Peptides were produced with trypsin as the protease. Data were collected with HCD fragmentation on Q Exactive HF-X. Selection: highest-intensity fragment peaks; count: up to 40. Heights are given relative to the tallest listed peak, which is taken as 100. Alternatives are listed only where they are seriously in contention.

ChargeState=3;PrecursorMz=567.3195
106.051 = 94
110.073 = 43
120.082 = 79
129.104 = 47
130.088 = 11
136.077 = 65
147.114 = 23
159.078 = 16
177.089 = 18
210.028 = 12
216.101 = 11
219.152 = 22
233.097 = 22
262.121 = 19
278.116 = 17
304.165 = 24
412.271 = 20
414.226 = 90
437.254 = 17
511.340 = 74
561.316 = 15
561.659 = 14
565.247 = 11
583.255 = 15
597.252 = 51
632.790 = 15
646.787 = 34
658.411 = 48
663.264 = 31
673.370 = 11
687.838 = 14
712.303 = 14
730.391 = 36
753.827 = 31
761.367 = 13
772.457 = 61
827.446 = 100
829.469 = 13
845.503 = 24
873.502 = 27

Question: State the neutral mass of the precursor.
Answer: In daltons, 1698.937, from (m/z − 1.00728) × 3.

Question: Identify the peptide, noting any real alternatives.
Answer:
1. RGVVVFNTPGGNANAVK [near certain, 99%]

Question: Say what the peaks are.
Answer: 827.446 = y9+, 414.226 = y9++, 120.082 = imm F, 511.340 = b5+, 772.457 = b7+, 658.411 = b6+, 129.104 = y1-H2O+, 730.391 = y8+, 873.502 = b8+, 845.503 = a8+, 147.114 = y1+, 412.271 = b4+, 262.121 = internal FN, 437.254 = b8++, 561.316 = precursor-H2O+++, 216.101 = internal NT, 673.370 = y7+, 130.088 = y1-NH3+

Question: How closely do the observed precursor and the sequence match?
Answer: Error +11.8 ppm vs. calculated m/z 567.3128.

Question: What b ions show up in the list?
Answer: b4, b5, b6, b7 and b8.